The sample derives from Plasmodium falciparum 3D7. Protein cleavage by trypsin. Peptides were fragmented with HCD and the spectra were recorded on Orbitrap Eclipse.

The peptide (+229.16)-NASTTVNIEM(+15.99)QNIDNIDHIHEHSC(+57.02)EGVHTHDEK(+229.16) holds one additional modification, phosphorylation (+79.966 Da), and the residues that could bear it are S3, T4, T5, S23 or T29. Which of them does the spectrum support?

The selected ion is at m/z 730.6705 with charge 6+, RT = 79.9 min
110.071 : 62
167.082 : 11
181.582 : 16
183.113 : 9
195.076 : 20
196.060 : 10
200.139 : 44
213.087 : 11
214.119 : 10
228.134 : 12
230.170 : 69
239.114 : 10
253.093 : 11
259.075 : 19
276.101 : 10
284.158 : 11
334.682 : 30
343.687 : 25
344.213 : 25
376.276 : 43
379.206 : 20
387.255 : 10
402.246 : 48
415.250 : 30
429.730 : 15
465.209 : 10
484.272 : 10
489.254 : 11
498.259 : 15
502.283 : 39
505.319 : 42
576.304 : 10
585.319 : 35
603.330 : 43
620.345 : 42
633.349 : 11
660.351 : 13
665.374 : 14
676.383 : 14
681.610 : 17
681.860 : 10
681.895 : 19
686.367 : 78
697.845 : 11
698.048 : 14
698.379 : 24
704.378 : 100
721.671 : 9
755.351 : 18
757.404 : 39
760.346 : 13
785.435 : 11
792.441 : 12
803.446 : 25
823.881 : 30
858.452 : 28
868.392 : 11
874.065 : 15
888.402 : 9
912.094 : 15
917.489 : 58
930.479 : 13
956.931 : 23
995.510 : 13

With the modification at S23, the peptide reads (+229.16)-NASTTVNIEM(+15.99)QNIDNIDHIHEHS(+79.97)C(+57.02)EGVHTHDEK(+229.16). A modification at S23 accounts for y5(2+) at 429.730, y6(2+) at 498.259 and y5 at 858.452, whereas one at T29 does not. Supporting ion data: b5 at 704.378, b6 at 803.446 and b7 at 917.489. Fit: S23, not T5. For b5 at 704.378, b6 at 803.446 and b7 at 917.489, S23 gives a match and placement on T4 gives none.

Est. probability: 0.99
Interpreted peaks:
704.378 b5
686.367 b5-18
230.170 tag ion
110.071 immonium H
917.489 b7
200.139 int(NI-28)
376.276 y1
603.330 b4
620.345 y3
505.319 y2
502.283 b3
757.404 y4
585.319 b4-18
415.250 b2
823.881 y12-98(2+)
858.452 y5
344.213 b1
803.446 b6
956.931 y14-98(2+)
379.206 y4(2+)
755.351 y11-98(2+)
498.259 y6(2+)
429.730 y5(2+)
676.383 a5
995.510 y6
228.134 int(NI)
785.435 b6-18
489.254 y6-18(2+)
253.093 int(DH)
239.114 int(HT)
214.119 int(VN)
576.304 y8(2+)
484.272 b3-18
276.101 int(M(+15.99)Q)
387.255 a2
888.402 y13-98(2+)